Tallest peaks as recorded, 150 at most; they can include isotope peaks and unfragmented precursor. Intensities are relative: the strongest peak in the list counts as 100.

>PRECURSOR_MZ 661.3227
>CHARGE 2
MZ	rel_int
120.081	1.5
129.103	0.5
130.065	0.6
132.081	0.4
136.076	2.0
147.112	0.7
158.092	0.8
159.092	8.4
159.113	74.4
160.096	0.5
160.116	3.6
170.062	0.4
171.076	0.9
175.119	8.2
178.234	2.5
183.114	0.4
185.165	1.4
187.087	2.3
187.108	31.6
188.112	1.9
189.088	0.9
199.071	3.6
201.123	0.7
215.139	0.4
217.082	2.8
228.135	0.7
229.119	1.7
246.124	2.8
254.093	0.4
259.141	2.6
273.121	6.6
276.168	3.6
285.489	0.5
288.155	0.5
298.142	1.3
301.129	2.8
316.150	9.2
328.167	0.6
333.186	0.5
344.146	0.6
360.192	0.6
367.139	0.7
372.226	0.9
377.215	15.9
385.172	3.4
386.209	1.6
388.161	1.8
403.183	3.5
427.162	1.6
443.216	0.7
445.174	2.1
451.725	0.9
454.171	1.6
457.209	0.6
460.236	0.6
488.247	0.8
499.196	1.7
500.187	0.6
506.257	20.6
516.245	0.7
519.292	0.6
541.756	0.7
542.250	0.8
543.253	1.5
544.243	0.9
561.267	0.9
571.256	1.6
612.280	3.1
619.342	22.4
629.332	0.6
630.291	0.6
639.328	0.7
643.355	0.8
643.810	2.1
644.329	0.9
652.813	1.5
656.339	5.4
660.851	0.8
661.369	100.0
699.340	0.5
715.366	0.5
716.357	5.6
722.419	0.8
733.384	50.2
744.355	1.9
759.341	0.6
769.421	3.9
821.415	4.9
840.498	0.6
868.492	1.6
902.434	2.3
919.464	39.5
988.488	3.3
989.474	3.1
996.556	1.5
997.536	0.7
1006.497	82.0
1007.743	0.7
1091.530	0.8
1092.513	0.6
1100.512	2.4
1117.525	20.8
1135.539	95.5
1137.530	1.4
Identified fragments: 175.119 y1; 276.168 y2; 377.215 y3; 506.257 y4; 619.342 y5; 733.384 y6; 919.464 y7; 460.236 y7++; 1006.497 y8; 1135.539 y9; 187.108 b2; 316.150 b3; 403.183 b4; 158.092 y1-NH3; 259.141 y2-NH3; 360.192 y3-NH3; 488.247 y4-H2O; 716.357 y6-NH3; 902.434 y7-NH3; 451.725 y7-NH3++; 988.488 y8-H2O; 989.474 y8-NH3; 1117.525 y9-H2O; 298.142 b3-H2O; 385.172 b4-H2O; 571.256 b5-H2O; 159.113 a2; 288.155 a3; 652.813 precursor-NH3++; 189.088 int(ES-CO); 199.071 int(ES-H2O); 201.123 int(VE-CO); 217.082 int(ES); 228.135 int(NL); 229.119 int(VE); 301.129 int(WN); 388.161 int(SWN); 543.253 int(WNLE); 159.092 immonium W; 160.096 immonium W iso1; 160.116 a2 iso1; 188.112 b2 iso1
Suggested sequence: SVESWNLETTR (almost certain, 99%)
Theoretical neutral mass: 1320.6310 Da
Precursor error: -0.1 ppm
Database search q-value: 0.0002
Organism: Trichoplusia ni
Precursor neutral mass: 1320.631 Da
Order not shown by the fragments: S1-V2

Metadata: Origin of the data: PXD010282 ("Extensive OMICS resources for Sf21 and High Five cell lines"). The study covers Spodoptera frugiperda and Trichoplusia ni. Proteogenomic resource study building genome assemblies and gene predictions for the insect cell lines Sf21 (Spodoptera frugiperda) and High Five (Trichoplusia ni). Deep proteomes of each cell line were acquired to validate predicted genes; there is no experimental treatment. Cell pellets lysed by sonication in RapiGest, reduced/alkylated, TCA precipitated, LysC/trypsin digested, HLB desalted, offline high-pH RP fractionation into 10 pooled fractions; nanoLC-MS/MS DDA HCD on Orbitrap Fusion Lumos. The sample: strain: High Five; material: cells; extract: tryptic peptides, high pH reversed-phase prefractionated; method: MaxQuant Andromeda peak list, HCD FTMS. The proteins were cleaved with trypsin. These are deconvoluted peaks, so an ion of higher charge, the precursor included, can appear at its 1+ m/z.